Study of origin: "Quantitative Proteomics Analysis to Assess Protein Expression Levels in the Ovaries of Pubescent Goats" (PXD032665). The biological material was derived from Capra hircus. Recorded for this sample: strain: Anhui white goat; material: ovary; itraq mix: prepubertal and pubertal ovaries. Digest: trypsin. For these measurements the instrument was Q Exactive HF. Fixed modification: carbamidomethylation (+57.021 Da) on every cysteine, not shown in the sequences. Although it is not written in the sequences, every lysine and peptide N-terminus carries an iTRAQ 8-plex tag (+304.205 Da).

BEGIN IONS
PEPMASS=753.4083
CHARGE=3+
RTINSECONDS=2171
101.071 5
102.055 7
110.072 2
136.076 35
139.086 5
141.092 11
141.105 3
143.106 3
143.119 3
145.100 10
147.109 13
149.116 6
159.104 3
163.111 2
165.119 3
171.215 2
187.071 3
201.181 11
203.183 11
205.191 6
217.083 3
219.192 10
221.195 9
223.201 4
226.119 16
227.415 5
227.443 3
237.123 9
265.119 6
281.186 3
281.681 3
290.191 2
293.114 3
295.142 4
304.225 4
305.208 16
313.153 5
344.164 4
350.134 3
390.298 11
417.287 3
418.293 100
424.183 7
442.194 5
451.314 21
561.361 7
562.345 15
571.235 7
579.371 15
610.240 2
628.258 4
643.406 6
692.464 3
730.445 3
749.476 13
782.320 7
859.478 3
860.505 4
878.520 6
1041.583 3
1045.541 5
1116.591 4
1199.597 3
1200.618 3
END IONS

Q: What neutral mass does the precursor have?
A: 2257.203 Da, the result of (m/z minus 1.00728) times 3.

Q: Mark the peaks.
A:
101.071	imm. Q
102.055	imm. E
136.076	imm. Y
187.071	internal EG
217.083	internal SE
226.119	internal PQ
237.123	internal TY-CO
265.119	internal TY
281.681	y2-NH3 2+
290.191	y2 2+
293.114	internal YE
350.134	internal YEG
390.298	a1
418.293	b1
442.194	internal PQSE
451.314	y1
561.361	y2-H2O
562.345	y2-NH3
571.235	internal PQSEE
579.371	y2
628.258	internal PQSEEG
643.406	b3
692.464	y3
730.445	b4
749.476	y4
859.478	b5
860.505	y5-H2O
878.520	y5
1041.583	y6
1045.541	b7
1116.591	b8
1199.597	b9-H2O
1200.618	b9-NH3

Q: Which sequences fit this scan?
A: IPQSEEGATYEGIQK
Estimated confidence: 0.99

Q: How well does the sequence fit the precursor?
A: Compared with the calculated m/z (753.4090), the error amounts to -0.9 ppm.

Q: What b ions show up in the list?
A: b1, b3, b4, b5, b7 and b8.